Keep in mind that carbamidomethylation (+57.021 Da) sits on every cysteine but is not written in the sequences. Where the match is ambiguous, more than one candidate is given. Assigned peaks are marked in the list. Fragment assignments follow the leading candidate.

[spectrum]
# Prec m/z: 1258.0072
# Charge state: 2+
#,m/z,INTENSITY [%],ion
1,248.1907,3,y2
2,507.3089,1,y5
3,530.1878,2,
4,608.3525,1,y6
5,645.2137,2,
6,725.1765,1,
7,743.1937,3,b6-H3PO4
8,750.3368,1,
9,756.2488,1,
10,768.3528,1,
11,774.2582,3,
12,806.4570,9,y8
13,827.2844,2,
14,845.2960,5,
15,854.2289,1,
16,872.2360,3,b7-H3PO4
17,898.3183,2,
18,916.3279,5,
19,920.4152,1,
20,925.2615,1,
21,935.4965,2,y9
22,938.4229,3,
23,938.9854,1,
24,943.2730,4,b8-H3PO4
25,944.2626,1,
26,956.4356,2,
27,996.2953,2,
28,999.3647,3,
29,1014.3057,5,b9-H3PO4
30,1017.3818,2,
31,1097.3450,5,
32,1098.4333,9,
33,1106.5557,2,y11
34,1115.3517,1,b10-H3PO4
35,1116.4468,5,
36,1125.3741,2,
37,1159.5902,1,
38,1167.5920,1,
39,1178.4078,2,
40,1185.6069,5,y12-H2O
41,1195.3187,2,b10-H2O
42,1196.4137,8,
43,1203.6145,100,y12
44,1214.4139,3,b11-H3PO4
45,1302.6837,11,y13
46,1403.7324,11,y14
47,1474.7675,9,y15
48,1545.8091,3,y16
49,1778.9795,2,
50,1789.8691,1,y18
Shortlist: {"FS(+79.97)DS(+79.97)EDEAATVPGNEPTTASTPK(+4.03)": "99%"}
Mods: phosphorylation on S2, phosphorylation on S4 and a SILAC label on K23
Chemical formula: C98H149[2H]4N25O48P2
Calculated mass: 2514.0026 Da
Share of listed intensity explained: 69%
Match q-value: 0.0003
Protein: RNA exonuclease 1 homolog (REXO1, Q8N1G1)
Organism: Homo sapiens

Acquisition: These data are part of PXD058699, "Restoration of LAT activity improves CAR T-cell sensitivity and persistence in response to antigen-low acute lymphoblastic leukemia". The biological material was derived from Homo sapiens. The protease here was trypsin. Instrument of acquisition: Q Exactive HF-X. Note that fragments of known charge are reported as if singly charged.